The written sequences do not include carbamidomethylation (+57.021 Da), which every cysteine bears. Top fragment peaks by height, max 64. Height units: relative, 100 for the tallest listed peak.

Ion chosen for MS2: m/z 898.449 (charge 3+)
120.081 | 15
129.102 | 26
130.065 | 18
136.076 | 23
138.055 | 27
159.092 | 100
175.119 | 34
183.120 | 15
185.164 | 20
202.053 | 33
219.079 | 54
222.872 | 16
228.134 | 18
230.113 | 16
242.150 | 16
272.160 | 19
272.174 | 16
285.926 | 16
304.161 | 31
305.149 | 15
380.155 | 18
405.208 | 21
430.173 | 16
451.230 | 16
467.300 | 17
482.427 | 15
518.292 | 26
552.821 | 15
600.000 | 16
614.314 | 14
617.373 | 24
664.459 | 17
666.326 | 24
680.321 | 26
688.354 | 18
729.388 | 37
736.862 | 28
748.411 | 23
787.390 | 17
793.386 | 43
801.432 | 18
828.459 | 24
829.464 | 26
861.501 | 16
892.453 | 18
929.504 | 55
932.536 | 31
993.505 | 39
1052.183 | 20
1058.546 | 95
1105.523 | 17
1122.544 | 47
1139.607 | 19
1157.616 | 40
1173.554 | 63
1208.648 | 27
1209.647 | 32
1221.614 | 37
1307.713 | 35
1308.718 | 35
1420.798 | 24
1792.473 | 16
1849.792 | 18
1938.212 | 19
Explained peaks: 175.119 y1; 304.161 y2; 405.208 y3; 518.292 y4; 793.386 y6; 892.453 y7; 993.505 y8; 1122.544 y9; 1221.614 y10; 801.432 b8; 1173.554 b12; 680.321 b13(2+); 736.862 b14(2+); 729.388 y6-CH4SO; 828.459 y7-CH4SO; 929.504 y8-CH4SO; 1105.523 y9-NH3; 1157.616 y10-CH4SO; 1058.546 y18-H2O(2+); 430.173 internal GGEW; 159.092 imm. W
Hits:
  AGANM[Oxidation]VKIEGGEWLVETVQM[Oxidation]LTER, 0.99
PTMs: oxidation on M5 and oxidation on M20 | Formula: C115H189N31O39S2 | Intensity explained: 47% | Bonds covered: 12 of 23 | Source protein: 3-methyl-2-oxobutanoate hydroxymethyltransferase (panB, P31057) | Taxon: Escherichia coli | Precursor neutral mass: 2692.325 Da | Stretches of unproven order: A1-I8, E9-E12, Q19-M20
Apparently also in the isolation window: AM[Oxidation]VQGITQNNAQIVFEALMSNLRK, 3+, precursor 898.14. Ions: 219.079 b2; 617.373 y5; 748.411 y6; 861.501 y7; 932.536 y8; 1208.648 y10; 1307.713 y11; 1420.798 y12

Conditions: The sample was taken from Escherichia coli. Proteins were digested with trypsin. Instrument used: Q Exactive.